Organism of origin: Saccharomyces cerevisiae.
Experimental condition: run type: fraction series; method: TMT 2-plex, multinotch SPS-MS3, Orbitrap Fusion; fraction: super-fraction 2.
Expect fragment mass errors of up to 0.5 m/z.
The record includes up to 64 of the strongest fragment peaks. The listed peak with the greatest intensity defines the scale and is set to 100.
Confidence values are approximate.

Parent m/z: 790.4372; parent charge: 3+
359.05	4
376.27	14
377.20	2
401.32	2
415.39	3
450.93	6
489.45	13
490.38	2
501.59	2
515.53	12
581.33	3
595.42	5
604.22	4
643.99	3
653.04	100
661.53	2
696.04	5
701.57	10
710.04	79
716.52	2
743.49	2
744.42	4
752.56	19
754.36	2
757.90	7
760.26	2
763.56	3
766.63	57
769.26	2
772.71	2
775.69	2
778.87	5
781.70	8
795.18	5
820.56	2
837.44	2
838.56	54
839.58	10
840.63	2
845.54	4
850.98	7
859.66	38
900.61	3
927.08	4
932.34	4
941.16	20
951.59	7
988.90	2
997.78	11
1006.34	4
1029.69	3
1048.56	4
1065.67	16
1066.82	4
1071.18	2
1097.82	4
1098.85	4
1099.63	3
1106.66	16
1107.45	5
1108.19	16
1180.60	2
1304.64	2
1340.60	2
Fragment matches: 376.27 (y1 +K[TMT6plex]) | 489.45 (y2 +I) | 838.56 (y5 +GEY) | 951.59 (y6 +I) | 1065.67 (y7 +N) | 1180.60 (y8 +D) | 1340.60 (y9 +C[Carbamidomethyl]) | 1006.34 (y13(2+)) | 716.52 (b2 +[TMT6plex]-EK[TMT6plex]) | 415.39 (b3(2+) +L) | 900.61 (b4 +A) | 450.93 (b4(2+)) | 1029.69 (b5 +E) | 515.53 (b5(2+)) | 595.42 (b6(2+) +C[Carbamidomethyl]) | 653.04 (b7(2+) +D) | 710.04 (b8(2+) +N) | 766.63 (b9(2+) +I) | 795.18 (b10(2+) +G) | 859.66 (b11(2+) +E) | 941.16 (b12(2+) +Y) | 997.78 (b13(2+) +I) | 763.56 (y4-18) | 820.56 (y5-18) | 643.99 (b7-18(2+)) | 377.20 (y1 iso1) | 490.38 (y2 iso1) | 839.58 (y5 iso1) | 1066.82 (y7 iso1)
What it could be:
  [TMT6plex]-EK[TMT6plex]LAEC[Carbamidomethyl]DNIGEYIK[TMT6plex] - 99%
Chemical formula: C96[13C]12H176N21[15N]3O32S | Monoisotopic mass: 2368.2917 Da | Bond coverage: 13 of 13 | From protein: Dihydroxy-acid dehydratase, mitochondrial (ILV3, P39522) | Taxon: Saccharomyces cerevisiae